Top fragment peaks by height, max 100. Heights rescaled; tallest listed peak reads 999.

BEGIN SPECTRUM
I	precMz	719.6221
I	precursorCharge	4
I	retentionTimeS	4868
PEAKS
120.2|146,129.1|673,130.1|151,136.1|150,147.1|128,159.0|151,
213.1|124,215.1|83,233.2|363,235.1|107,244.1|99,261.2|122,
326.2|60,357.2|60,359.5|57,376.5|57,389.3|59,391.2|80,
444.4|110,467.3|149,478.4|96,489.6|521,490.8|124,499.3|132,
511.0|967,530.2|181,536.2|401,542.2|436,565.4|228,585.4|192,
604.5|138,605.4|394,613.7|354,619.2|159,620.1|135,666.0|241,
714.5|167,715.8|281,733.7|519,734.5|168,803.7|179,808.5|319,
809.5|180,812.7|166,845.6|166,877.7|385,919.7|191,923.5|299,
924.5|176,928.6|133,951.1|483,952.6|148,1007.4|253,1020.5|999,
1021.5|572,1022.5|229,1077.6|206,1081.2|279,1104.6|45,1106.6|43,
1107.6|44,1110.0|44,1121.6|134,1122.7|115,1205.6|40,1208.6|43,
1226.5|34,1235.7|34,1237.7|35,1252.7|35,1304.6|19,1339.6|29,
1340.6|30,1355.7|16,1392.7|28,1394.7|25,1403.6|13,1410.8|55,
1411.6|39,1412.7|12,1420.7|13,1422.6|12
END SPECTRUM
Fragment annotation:
147.1: y1 +K
478.4: y4 +FAL
565.4: y5 +S
376.5: y6++ +W
808.5: y7 +G
923.5: y8 +D
1020.5: y9 +P
511.0: y9++
1121.6: y10 +T
1252.7: y11 +M
1339.6: y12 +S
1410.8: y13 +A
261.2: b2 +FL
389.3: b3 +K
585.4: b5 +PV
714.5: b6 +E
666.0: b11++
733.7: b12++ +C[+31.9898]
489.6: b12+++
812.7: b14++ +AS
542.2: b14+++
928.6: b16++ +MT
129.1: y1-H2O
1104.6: y10-NH3
1392.7: y13-H2O
803.7: b14-H2O++
919.7: b16-H2O++
233.2: a2
244.1: b2-NH3 or b4++
120.2: F immonium
159.0: W immonium
924.5: y8 M+1
1021.5: y9 M+1
1122.7: y10 M+1
1340.6: y12 M+1
1411.6: y13 M+1
Candidate: FLKPVELRLPHC[+31.9898]ASMTPDGWSFALK
Chance of being right: 85%
Mods: dioxidation on C12
Formula: C132H203N33O35S2
Bonds covered: 16 of 24
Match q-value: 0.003
Taxon: Mus musculus
Neutral mass: 2874.459 Da

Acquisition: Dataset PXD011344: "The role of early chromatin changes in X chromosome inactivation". Species sampled: Mus musculus. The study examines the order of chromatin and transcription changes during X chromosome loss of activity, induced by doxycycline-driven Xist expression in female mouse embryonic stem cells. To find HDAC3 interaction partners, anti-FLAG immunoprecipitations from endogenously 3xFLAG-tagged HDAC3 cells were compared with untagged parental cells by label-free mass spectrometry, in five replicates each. Protein digestion was performed with trypsin. Fragmentation: HCD; instrument: Orbitrap Fusion. MS2 resolution: low (0.5 m/z tolerance).